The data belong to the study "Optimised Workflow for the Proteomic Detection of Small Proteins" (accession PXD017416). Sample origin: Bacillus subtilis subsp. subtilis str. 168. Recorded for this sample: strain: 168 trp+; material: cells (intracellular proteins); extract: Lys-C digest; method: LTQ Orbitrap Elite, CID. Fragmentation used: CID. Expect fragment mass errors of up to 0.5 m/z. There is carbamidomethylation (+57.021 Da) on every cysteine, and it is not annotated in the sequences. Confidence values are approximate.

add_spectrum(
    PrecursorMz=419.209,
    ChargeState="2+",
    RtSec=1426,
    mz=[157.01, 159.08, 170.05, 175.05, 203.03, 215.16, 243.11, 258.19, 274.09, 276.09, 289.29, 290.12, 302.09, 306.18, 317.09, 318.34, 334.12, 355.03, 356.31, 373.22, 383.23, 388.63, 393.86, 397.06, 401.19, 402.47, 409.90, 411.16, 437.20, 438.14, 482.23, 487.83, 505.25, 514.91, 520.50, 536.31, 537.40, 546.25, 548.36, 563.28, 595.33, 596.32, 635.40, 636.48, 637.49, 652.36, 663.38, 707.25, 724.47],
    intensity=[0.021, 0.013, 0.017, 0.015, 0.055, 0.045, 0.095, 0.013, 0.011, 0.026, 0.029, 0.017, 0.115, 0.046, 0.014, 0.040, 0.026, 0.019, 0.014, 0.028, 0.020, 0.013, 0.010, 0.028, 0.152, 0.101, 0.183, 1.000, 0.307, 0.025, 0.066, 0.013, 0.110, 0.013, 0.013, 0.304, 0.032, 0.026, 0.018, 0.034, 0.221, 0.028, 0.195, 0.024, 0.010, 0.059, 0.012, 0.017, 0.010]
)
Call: SDVVFDR
Confidence: 98%
Alternatives: -
Mods: none; Chemical formula: C36H56N10O13; Explained intensity: 68%; Bond coverage: 3 of 6; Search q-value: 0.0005; Taxon: Bacillus subtilis; Termini: one end was not made by the enzyme; Order not fixed by the main ion series: S1-D2, F5-R7
Labelled peaks: 437.20 [y3]; 536.31 [y4]; 635.40 [y5]; 318.34 [y5^2]; 203.03 [b2]; 302.09 [b3]; 401.19 [b4]; 157.01 [y1-18]; 383.23 [b4-18]; 373.22 [a4]; 409.90 [precursor-18^2]; 411.16 [precursor-17^2]; 438.14 [y3 isotope]; 537.40 [y4 isotope]; 636.48 [y5 isotope]